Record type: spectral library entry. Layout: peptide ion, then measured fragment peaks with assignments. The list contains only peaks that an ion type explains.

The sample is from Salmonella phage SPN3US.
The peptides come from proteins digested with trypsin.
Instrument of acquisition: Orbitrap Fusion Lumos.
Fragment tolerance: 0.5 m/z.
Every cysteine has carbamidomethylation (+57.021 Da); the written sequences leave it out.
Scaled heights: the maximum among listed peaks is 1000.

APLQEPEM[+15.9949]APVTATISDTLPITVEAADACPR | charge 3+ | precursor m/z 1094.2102
<pre>
m/z:169.17 height:251 assignment:b2
m/z:175.14 height:144 assignment:y1
m/z:272.16 height:244 assignment:y2
m/z:393.22 height:162 assignment:b4-17
m/z:432.23 height:157 assignment:y3
m/z:492.28 height:212 assignment:b9(2+)
m/z:503.19 height:506 assignment:y4
m/z:539.20 height:294 assignment:b5
m/z:618.28 height:203 assignment:y5 or b6-18
m/z:689.35 height:325 assignment:y6
m/z:760.30 height:306 assignment:y7
m/z:774.57 height:151 assignment:b15-18(2+)
m/z:815.09 height:259 assignment:y15(2+)
m/z:889.32 height:281 assignment:y8
m/z:912.45 height:193 assignment:b8
m/z:983.34 height:566 assignment:b9
m/z:984.37 height:241 assignment:b9 13C
m/z:988.40 height:198 assignment:y9
m/z:1089.41 height:282 assignment:y10
m/z:1179.44 height:241 assignment:b11
m/z:1180.53 height:185 assignment:b11 13C
m/z:1299.49 height:1000 assignment:y12
m/z:1300.50 height:493 assignment:y12 13C
</pre>
Certainty: 98%

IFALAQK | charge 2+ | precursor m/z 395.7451
<pre>
m/z:120.15 height:1000 assignment:immonium F
m/z:147.14 height:207 assignment:y1
m/z:233.17 height:655 assignment:a2
m/z:257.12 height:184 assignment:y2-18
m/z:258.16 height:288 assignment:y2-17
m/z:261.19 height:188 assignment:b2
m/z:275.13 height:231 assignment:y2
m/z:329.19 height:50 assignment:y3-17
m/z:332.18 height:212 assignment:b3
m/z:346.20 height:412 assignment:y3
m/z:442.27 height:33 assignment:y4-17
m/z:459.24 height:228 assignment:y4
m/z:460.20 height:27 assignment:y4 13C
m/z:513.33 height:49 assignment:y5-17
m/z:530.29 height:692 assignment:y5
m/z:531.24 height:66 assignment:y5 13C
m/z:644.28 height:62 assignment:b6
m/z:677.35 height:451 assignment:y6
m/z:678.31 height:39 assignment:y6 13C
</pre>
Certainty: 99%

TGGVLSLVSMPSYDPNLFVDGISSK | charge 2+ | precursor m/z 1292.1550
<pre>
m/z:287.22 height:232 assignment:a4
m/z:315.23 height:305 assignment:b4
m/z:321.16 height:439 assignment:y3
m/z:400.27 height:209 assignment:a5
m/z:410.33 height:207 assignment:b5-18
m/z:428.24 height:543 assignment:b5
m/z:487.26 height:229 assignment:a6
m/z:491.20 height:471 assignment:y5
m/z:497.29 height:1000 assignment:b6-18
m/z:498.22 height:165 assignment:b6-18 13C
m/z:515.24 height:777 assignment:b6
m/z:600.29 height:222 assignment:a7
m/z:606.26 height:539 assignment:y6
m/z:610.26 height:563 assignment:b7-18
m/z:628.24 height:861 assignment:b7
m/z:705.28 height:324 assignment:y7
m/z:709.40 height:296 assignment:b8-18
m/z:727.42 height:488 assignment:b8
m/z:796.33 height:777 assignment:b9-18
m/z:814.28 height:263 assignment:b9
m/z:852.26 height:441 assignment:y8
m/z:927.45 height:416 assignment:b10-18
m/z:945.50 height:209 assignment:b10
m/z:1176.51 height:888 assignment:y11
m/z:1177.32 height:187 assignment:y11 13C
m/z:1638.64 height:688 assignment:y15
</pre>
Certainty: 99%